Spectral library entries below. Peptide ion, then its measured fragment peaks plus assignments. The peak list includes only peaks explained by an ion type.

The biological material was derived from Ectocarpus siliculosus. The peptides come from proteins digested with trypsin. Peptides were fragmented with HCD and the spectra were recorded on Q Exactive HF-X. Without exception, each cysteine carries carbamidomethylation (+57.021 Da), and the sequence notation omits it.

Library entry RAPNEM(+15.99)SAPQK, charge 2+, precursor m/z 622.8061
101.071 | 32 [imm Q]
102.056 | 42 [imm E]
129.103 | 292 [y1-H2O]
130.087 | 91 [y1-NH3]
147.113 | 230 [y1]
228.146 | 30 [b2]
257.161 | 29 [y2-H2O]
258.145 | 42 [y2-NH3]
275.172 | 35 [y2]
355.200 | 50 [y3-NH3]
358.161 | 35 [b6++]
372.225 | 447 [y3]
392.674 | 94 [b7-H2O++]
401.679 | 51 [b7++]
428.194 | 42 [b8-H2O++]
443.261 | 36 [y4]
568.291 | 67 [b5]
590.808 | 999 [precursor-CH4SO++]
613.801 | 84 [precursor-H2O++]
614.297 | 136 [precursor-NH3++]
802.351 | 34 [b7]
809.392 | 181 [b8-CH4SO]
845.394 | 145 [a8]
873.390 | 410 [b8]
1034.498 | 61 [b10-CH4SO]
1098.495 | 69 [b10]
Posterior probability: 99%

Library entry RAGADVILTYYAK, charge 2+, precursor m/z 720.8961
129.103 | 390 [y1-H2O]
130.087 | 161 [y1-NH3]
136.076 | 999 [imm Y]
147.113 | 386 [y1]
197.129 | 47 [internal LT-H2O]
200.140 | 64 [y2-H2O]
201.124 | 42 [y2-NH3]
215.140 | 30 [internal LT]
218.151 | 298 [y2]
286.140 | 59 [internal ADV]
342.200 | 46 [b7++]
381.214 | 160 [y3]
398.738 | 64 [b8++]
440.258 | 186 [b9-H2O++]
449.262 | 98 [b9++]
471.233 | 123 [b5]
521.788 | 88 [b10-H2O++]
544.280 | 66 [y4]
570.301 | 65 [b6]
683.387 | 135 [b7]
712.391 | 94 [precursor-NH3++]
768.471 | 35 [a8]
796.471 | 100 [b8]
879.510 | 118 [b9-H2O]
897.519 | 120 [b9]
1060.580 | 168 [b10]
1195.653 | 60 [a11]
1223.645 | 90 [b11]
1294.682 | 69 [b12]
Posterior probability: 99%

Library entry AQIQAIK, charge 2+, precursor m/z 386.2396
84.045 | 147 [imm Q-NH3]
84.081 | 337 [imm K-NH3]
86.097 | 812 [imm L/I]
129.102 | 668 [y1-H2O]
130.087 | 413 [y1-NH3]
147.113 | 999 [y1]
183.077 | 587 [b2-NH3]
200.103 | 772 [b2]
260.198 | 180 [y2]
313.187 | 537 [b3]
331.234 | 289 [y3]
424.217 | 137 [b4-NH3]
459.295 | 160 [y4]
572.378 | 611 [y5]
683.412 | 134 [y6-NH3]
Posterior probability: 98%